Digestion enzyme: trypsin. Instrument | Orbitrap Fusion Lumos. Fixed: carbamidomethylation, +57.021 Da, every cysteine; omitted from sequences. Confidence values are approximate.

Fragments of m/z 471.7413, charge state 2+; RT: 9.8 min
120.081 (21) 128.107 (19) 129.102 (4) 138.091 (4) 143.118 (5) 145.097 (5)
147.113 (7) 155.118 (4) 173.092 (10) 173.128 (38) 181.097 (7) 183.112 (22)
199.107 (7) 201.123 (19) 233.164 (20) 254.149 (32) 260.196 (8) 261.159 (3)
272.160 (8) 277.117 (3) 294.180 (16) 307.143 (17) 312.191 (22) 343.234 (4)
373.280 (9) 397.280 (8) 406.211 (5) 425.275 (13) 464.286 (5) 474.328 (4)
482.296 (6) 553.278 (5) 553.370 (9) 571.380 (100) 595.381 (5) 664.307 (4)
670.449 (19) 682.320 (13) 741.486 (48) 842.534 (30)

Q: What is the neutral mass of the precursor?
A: The expression (m/z − 1.00728) × 2 evaluates to 941.468 Da.

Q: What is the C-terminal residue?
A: Residue: lysine (K).

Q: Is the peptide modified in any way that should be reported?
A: Nope.

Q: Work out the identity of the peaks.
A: immonium F (120.081), y1-H2O (129.102), y1 (147.113), a2 (233.164), b2 (261.159), y2 (307.143), y3 (406.211), y4 (553.278), y5-H2O (664.307), y5 (682.320)

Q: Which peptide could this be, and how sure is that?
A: FIEFVCK
Confidence: 99%
Lower-ranked matches: n/a

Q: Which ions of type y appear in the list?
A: y1, y2, y3, y4 and y5.